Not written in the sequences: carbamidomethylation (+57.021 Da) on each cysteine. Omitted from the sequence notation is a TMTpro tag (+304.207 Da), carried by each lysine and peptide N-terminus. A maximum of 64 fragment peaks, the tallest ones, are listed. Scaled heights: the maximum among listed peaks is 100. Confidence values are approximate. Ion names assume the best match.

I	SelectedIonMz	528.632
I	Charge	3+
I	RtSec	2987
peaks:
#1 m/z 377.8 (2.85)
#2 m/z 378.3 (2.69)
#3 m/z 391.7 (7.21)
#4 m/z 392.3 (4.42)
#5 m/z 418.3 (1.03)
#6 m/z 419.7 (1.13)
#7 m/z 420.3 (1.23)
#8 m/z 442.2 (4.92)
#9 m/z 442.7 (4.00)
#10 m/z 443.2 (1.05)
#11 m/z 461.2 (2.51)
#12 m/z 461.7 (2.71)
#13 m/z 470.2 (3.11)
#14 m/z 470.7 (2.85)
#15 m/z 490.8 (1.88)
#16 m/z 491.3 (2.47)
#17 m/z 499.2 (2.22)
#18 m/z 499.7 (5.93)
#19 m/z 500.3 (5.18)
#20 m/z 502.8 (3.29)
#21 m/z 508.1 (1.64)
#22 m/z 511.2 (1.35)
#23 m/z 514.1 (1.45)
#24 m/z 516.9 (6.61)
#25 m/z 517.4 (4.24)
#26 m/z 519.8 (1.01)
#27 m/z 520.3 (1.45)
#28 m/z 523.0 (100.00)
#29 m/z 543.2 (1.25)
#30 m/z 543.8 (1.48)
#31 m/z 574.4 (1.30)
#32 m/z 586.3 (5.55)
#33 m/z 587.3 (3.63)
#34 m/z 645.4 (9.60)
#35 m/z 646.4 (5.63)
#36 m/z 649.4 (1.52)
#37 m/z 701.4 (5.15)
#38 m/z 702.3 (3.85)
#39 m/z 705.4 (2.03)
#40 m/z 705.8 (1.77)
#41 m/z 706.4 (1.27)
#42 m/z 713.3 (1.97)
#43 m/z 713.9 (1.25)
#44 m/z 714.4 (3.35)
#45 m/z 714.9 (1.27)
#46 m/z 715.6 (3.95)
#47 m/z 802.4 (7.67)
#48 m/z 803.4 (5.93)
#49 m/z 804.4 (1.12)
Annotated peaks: {"586.3": "y5", "701.4": "y6", "802.4": "y7", "470.2": "y8++", "517.4": "b2", "645.4": "b4", "442.2": "b6++", "499.7": "b7++", "705.4": "b11++", "523.0": "p-H2O+++"}
Peptide call: IVGAHTDSPNLR, probability 99%
Modifications: only the fixed ones
Intensity explained: 59%
Cleavages seen: 6 of 11
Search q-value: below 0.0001
Precursor neutral mass: 1582.874 Da
Order not shown by the fragments: I1-V2, G3-A4, S8-L11

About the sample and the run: organism=Streptomyces formicae. The sample: material: whole-cell biomass; medium: SFM agar; time: 5 days growth. Digest: trypsin. These are CID spectra acquired on Orbitrap Eclipse. The fragment scans are low resolution (about ±0.5 m/z).